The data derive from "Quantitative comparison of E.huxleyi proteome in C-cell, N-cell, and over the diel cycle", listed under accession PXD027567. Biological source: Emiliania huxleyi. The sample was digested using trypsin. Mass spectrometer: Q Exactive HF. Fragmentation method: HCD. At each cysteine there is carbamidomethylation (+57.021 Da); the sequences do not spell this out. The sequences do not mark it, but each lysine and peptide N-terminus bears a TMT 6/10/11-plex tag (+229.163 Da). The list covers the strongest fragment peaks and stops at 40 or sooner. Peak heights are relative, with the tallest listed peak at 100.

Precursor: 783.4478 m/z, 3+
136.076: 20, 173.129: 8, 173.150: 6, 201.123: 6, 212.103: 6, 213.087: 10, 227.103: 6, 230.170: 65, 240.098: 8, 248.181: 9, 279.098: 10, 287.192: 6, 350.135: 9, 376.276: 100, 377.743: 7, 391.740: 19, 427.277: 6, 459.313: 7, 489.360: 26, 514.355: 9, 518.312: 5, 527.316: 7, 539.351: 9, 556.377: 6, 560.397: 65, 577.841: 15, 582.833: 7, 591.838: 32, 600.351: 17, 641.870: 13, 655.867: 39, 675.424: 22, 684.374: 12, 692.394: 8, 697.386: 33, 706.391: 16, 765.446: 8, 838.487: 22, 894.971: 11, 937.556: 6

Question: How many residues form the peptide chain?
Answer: It contains 17 residues.

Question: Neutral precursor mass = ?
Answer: The m/z less the proton mass (1.00728), all multiplied by 3, is 2347.322 Da.

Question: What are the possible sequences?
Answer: GLRPEVATEQTVYDAIK (firm, 99%)

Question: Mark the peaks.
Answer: 376.276 is y1, 560.397 is y3, 230.170 is tag ion, 655.867 is b10(2+), 697.386 is b11-H2O(2+), 591.838 is b9(2+), 489.360 is y2, 675.424 is y4, 838.487 is y5, 136.076 is Imm-Y, 391.740 is b5(2+), 706.391 is b11(2+), 894.971 is b14(2+), 279.098 is YD internal, 539.351 is b3-NH3, 350.135 is YDA internal, 173.129 is TV-CO internal, 765.446 is b5-NH3, 527.316 is b8(2+), 582.833 is b9-H2O(2+), 937.556 is y6, 556.377 is b3, 287.192 is b1, 201.123 is TV internal, 227.103 is PE internal, 518.312 is b8-H2O(2+)

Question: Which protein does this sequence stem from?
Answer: Fe/B12 periplasmic-binding domain-containing protein (EMIHUDRAFT_54552, R1EBU0), residues 133 to 149.